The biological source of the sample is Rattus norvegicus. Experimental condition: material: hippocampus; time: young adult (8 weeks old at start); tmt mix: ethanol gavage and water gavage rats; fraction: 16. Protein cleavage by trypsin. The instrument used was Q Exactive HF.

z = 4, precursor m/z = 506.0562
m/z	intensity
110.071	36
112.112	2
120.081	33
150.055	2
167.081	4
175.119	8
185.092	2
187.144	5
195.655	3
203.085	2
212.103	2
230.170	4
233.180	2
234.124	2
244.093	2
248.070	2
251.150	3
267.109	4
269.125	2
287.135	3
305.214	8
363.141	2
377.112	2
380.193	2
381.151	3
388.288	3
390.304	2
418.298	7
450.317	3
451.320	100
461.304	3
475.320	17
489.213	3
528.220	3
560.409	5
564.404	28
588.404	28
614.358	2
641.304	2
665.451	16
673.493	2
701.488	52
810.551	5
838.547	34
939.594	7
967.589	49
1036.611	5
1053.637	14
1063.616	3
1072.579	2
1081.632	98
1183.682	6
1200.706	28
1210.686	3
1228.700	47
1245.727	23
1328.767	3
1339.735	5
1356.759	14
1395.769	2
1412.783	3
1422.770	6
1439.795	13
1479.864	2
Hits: {"(+304.21)-IGILHENFQTLK(+304.21)": 0.99}
Modified residues: a TMTpro tag on the N-terminus and a TMTpro tag on K12
Chemical formula: C81[13C]14H155N19[15N]4O24
Precursor error: -0.5 ppm
Cleavages seen: 11 of 11
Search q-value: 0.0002
Source protein: Cytoplasmic dynein 1 light intermediate chain 1 (Dync1li1, Q9QXU8)
Protein positions: 333-344
Measured neutral mass: 2020.196 Da
What each peak is:
110.071	36	H immonium
112.112	2	n/a
120.081	33	F immonium
150.055	2	n/a
167.081	4	n/a
175.119	8	n/a
185.092	2	n/a
187.144	5	n/a
195.655	3	n/a
203.085	2	n/a
212.103	2	n/a
230.170	4	n/a
233.180	2	n/a
234.124	2	n/a
244.093	2	internal-EN
248.070	2	n/a
251.150	3	internal-LH
267.109	4	internal-HE
269.125	2	n/a
287.135	3	n/a
305.214	8	tag ion
363.141	2	internal-HEN-H2O
377.112	2	n/a
380.193	2	internal-LHE
381.151	3	internal-HEN
388.288	3	n/a
390.304	2	a1
418.298	7	b1
450.317	3	n/a
451.320	100	y1
461.304	3	n/a
475.320	17	b2
489.213	3	n/a
528.220	3	internal-HENF
560.409	5	a3
564.404	28	y2
588.404	28	b3
614.358	2	n/a
641.304	2	n/a
665.451	16	y3
673.493	2	a4
701.488	52	b4
810.551	5	a5
838.547	34	b5
939.594	7	a6
967.589	49	b6
1036.611	5	y6-H2O
1053.637	14	a7
1063.616	3	b7-H2O
1072.579	2	n/a
1081.632	98	b7
1183.682	6	n/a
1200.706	28	a8
1210.686	3	b8-H2O
1228.700	47	b8
1245.727	23	n/a
1328.767	3	a9
1339.735	5	b9-NH3
1356.759	14	b9
1395.769	2	n/a
1412.783	3	n/a
1422.770	6	n/a
1439.795	13	b10-H2O
1479.864	2	n/a